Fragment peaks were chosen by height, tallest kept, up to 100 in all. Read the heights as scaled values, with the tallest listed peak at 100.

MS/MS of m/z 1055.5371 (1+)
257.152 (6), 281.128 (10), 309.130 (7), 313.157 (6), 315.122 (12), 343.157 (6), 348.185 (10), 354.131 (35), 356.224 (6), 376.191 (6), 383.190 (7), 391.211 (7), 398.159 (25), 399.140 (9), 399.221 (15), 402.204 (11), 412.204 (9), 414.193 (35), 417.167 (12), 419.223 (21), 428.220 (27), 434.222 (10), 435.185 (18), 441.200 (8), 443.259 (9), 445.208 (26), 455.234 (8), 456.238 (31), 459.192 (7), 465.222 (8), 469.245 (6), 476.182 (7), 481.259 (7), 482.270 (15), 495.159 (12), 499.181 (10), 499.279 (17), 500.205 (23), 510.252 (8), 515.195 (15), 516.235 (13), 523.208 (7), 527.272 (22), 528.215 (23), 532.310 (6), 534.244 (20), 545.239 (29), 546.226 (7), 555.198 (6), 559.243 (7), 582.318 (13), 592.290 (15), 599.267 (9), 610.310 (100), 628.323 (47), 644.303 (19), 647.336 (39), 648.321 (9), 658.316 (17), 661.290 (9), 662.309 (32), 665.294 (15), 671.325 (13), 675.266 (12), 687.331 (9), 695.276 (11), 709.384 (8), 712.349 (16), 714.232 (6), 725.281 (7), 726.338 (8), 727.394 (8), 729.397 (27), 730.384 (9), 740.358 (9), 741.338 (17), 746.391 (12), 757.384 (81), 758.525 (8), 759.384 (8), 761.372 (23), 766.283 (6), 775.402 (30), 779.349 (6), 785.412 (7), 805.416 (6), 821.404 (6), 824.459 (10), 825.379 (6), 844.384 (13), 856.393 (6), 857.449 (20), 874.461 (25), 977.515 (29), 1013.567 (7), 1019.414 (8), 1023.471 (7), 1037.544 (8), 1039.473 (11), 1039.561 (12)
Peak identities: 428.22 = y3 | 456.24 = b4 | 527.27 = b5 | 628.32 = b6 | 775.40 = b7 | 874.46 = b8 | 825.38 = y7-H2O | 510.25 = b5-NH3 | 610.31 = b6-H2O | 757.38 = b7-H2O | 857.45 = b8-NH3 | 499.28 = a5 | 1037.54 = parent-H2O | 315.12 = QDA internal | 343.16 = VQD internal | 348.19 = TFV internal | 414.19 = VQDA internal | 419.22 = ATFV internal | 435.19 = DATF internal
Suggested sequence: IVQDATFVY (confidence 99%)
Mods: none
Calculated monoisotopic mass: 1054.5335 Da
Mass error: -3.5 ppm
Share of listed intensity explained: 35%
Backbone bonds with an ion: 5 of 8
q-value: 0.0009
Source protein: Carboxylesterase 4A (CES4A, Q5XG92)
Location: 420-428
Species: Homo sapiens
Residues the ladder does not order: I1-D4

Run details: This one is from Homo sapiens. Pleural effusion cells lysed; HLA class I complexes immunoprecipitated with W6/32 on Protein A resin, eluted with 10% acetic acid, filtered through a 5 kDa cutoff; Evosep One Whisper 20 SPD, timsTOF Pro 2 DDA with iRT peptides. Sample conditions: material: pleural effusion cells; clinical group: epithelioid malignant pleural mesothelioma; extract: HLA class I peptides (W6/32 immunoprecipitation). Sample preparation did not include digestion with a protease. Tandem mass spectra were obtained on Bruker Daltonics timsTOF series.